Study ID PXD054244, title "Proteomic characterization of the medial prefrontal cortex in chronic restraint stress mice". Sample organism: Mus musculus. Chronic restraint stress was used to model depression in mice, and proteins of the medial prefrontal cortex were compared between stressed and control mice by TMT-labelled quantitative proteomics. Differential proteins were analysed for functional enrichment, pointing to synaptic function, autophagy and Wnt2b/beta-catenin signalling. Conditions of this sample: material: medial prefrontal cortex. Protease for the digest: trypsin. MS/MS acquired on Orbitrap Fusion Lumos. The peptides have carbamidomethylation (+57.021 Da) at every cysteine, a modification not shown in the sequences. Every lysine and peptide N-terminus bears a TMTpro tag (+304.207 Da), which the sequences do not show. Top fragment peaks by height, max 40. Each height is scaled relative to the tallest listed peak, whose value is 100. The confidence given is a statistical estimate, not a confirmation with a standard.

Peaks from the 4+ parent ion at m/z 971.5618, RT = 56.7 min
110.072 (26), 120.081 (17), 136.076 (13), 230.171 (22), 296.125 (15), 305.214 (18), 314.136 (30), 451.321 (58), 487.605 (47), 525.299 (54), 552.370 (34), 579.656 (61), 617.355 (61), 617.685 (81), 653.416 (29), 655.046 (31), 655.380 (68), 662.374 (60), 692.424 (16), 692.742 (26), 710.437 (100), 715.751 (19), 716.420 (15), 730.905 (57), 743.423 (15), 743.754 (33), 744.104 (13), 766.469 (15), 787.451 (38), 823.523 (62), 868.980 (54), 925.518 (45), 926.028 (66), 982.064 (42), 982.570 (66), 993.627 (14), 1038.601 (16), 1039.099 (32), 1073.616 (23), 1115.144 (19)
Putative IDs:
  EIDKNDHLYILLSTLEPTDAGILGTTK [very high, 99%]
PTMs: only the fixed ones; Formula: C156[13C]21H291N35[15N]6O54; Theoretical neutral mass: 3882.1812 Da; Mass error: +9.5 ppm; Intensity explained: 89%; Organism: Mus musculus; Observed mass: 3882.218 Da; Order not shown by the fragments: E1-D3, K4-H7, S13-A20, G21-I22
Interpreted peaks:
110.072 26 immonium H
120.081 17 ?
136.076 13 immonium Y
230.171 22 ?
296.125 15 PTD-H2O internal
305.214 18 cleaved tag
314.136 30 PTD internal
451.321 58 y(1)+
487.605 47 b(7)+++
525.299 54 b(8)+++
552.370 34 y(2)+
579.656 61 b(9)+++
617.355 61 b(10)+++
617.685 81 b(10)+++ iso1
653.416 29 y(3)+
655.046 31 b(11)+++
655.380 68 b(11)+++ iso1
662.374 60 b(3)+
692.424 16 y(4)-H2O+
692.742 26 b(12)+++
710.437 100 y(4)+
715.751 19 ?
716.420 15 ?
730.905 57 b(7)++
743.423 15 ?
743.754 33 ?
744.104 13 ?
766.469 15 ?
787.451 38 b(8)++
823.523 62 y(5)+
868.980 54 b(9)++
925.518 45 b(10)++
926.028 66 b(10)++ iso1
982.064 42 b(11)++
982.570 66 b(11)++ iso1
993.627 14 y(7)+
1038.601 16 b(12)++
1039.099 32 b(12)++ iso1
1073.616 23 b(13)-NH3++
1115.144 19 ?